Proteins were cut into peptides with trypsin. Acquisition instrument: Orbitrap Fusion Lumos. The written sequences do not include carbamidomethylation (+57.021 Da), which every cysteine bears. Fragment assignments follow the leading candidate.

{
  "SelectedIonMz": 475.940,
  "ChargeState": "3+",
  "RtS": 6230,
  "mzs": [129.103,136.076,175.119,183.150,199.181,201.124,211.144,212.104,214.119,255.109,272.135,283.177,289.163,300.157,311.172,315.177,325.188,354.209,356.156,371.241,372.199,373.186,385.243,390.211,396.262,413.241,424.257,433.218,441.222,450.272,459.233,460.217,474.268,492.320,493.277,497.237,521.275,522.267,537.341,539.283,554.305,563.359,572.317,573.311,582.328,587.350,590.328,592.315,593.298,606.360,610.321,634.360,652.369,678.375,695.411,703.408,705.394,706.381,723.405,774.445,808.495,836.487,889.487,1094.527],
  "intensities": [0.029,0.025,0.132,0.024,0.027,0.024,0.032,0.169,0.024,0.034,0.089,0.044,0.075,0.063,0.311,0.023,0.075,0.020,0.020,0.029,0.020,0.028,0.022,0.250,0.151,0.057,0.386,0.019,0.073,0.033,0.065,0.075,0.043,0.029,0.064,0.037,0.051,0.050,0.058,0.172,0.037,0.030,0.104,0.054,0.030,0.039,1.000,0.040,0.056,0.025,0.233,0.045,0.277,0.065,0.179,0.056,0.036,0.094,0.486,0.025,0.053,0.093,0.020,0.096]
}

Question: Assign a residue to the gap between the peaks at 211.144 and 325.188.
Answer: Difference 114.044, in line with asparagine (N) (residue mass 114.043).

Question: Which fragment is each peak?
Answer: 175.119: y1 +R; 289.163: y2 +N; 390.211: y3 +T; 590.328: y5 +LS; 703.408: y6 +L; 774.445: y7 +A; 211.144: b2 +LP; 325.188: b3 +N; 424.257: b4 +V; 537.341: b5 +I; 652.369: b6 +D; 723.405: b7 +A; 836.487: b8 +L; 272.135: y2-NH3; 372.199: y3-H2O; 373.186: y3-NH3; 459.233: y4-H2O; 460.217: y4-NH3; 572.317: y5-H2O; 634.360: b6-H2O; 705.394: b7-H2O; 706.381: b7-NH3; 183.150: a2; 396.262: a4; 695.411: a7; 808.495: a8; 201.124: internal LS; 212.104: internal PN; 214.119: internal NV; 300.157: internal IDA; 311.172: internal PNV; 385.243: internal ALLS; 413.241: internal IDAL; 539.283: internal PNVID; 610.321: internal PNVIDA

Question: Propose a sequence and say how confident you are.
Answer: LPNVIDALLSTNR
Estimated confidence: confident, 98%